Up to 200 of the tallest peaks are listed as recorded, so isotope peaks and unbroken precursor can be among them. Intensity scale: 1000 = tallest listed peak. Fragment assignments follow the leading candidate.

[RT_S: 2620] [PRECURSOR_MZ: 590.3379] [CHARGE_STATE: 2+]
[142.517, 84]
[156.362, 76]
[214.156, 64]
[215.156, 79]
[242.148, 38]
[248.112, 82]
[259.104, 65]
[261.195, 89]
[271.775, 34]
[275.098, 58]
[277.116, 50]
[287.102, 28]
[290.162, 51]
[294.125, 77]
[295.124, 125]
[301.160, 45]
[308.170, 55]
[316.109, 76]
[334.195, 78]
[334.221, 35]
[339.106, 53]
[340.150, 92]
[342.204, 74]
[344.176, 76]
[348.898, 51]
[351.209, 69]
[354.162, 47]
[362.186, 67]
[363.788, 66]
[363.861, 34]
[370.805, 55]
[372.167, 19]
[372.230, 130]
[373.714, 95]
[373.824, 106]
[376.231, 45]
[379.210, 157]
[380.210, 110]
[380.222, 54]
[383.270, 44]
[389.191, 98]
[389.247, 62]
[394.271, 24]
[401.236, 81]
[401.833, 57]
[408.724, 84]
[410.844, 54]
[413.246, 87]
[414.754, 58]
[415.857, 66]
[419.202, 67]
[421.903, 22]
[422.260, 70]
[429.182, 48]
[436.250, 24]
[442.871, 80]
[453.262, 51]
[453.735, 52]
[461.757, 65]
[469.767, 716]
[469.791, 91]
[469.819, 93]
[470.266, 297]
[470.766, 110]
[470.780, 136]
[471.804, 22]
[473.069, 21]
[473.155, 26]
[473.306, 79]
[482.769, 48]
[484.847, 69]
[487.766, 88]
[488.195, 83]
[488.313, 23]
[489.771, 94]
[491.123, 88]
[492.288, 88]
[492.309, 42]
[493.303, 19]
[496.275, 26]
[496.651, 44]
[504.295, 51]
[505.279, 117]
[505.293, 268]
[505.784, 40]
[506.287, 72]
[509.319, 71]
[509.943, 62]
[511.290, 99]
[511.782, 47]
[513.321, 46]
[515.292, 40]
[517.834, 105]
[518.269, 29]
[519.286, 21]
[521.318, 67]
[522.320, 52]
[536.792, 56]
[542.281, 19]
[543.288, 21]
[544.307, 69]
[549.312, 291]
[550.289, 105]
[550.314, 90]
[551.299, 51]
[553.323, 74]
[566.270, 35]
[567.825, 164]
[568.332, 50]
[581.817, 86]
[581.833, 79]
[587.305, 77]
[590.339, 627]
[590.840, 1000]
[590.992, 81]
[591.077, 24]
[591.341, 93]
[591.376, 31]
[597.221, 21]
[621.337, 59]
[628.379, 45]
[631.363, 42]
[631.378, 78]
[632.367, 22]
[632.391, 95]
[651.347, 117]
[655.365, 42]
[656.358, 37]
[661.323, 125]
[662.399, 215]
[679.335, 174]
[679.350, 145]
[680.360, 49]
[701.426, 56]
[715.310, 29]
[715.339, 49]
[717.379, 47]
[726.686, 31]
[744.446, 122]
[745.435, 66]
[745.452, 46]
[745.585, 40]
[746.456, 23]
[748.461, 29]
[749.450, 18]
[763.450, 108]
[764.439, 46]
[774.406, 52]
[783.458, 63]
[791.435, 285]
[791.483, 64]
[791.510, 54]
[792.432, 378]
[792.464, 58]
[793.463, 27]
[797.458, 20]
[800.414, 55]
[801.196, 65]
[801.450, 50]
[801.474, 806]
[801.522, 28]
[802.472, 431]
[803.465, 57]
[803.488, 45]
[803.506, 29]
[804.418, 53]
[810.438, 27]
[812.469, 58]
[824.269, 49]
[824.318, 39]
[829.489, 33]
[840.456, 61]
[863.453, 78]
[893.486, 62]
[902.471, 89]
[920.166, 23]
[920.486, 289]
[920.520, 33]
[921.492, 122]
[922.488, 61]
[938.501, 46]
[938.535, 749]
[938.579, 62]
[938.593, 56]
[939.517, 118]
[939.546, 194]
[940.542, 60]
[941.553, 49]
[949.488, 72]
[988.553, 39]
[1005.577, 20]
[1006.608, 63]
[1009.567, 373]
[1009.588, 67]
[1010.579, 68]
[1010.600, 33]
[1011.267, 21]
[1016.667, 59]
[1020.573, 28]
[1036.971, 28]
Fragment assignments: y3 +ELK (389.25), y5 +LE (631.38), y6 +L (744.45), y7 +G (801.47), y7++ (401.24), y8 +H (938.54), y8++ (469.77), y9 +A (1009.57), y9++ (505.29), b2 +[+57.0215]-LA (242.15), b3 +H (379.21), b5 +GL (549.31), b6 +L (662.40), b7 +E (791.44), b8 +E (920.49), y7-H2O (783.46), y8-H2O (920.52), y9-H2O++ (496.28), b8-H2O (902.47), a2 (214.16), a3 (351.21), a5 (521.32), a7 (763.45), prec-NH3++ (581.83), prec++ (590.34), internal-HGL (308.17), y8++ isotope (470.27), y8++ 2nd isotope (470.77), b5 isotope (550.31), y6 isotope (745.45), y6 2nd isotope (746.46), y7 isotope (802.47), b8 isotope (921.49), b8 2nd isotope (922.49), y9 isotope (1010.58)
Top candidate: [+57.0215]-LAHGLLEELK (85%)
Mods: carbamidomethylation on the N-terminus; Theoretical neutral mass: 1178.6659 Da; Error: -4.0 ppm; Share of listed intensity explained: 39%; Cleavages seen: 8 of 9; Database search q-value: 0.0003; Precursor neutral mass: 1178.661 Da; Residues the ladder does not order: L9-K10

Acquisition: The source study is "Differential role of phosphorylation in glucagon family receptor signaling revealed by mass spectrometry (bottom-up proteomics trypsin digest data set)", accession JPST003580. Material from Homo sapiens was analysed. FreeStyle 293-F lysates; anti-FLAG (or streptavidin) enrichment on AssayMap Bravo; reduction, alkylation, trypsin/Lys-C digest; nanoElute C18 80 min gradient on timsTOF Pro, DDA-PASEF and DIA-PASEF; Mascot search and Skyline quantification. Sample details: strain: FreeStyle 293-F; material: cells; treatment: biotinylated GCGR agonist; dose: 1 µM; time: 10 min. Proteins were subjected to digestion with trypsin.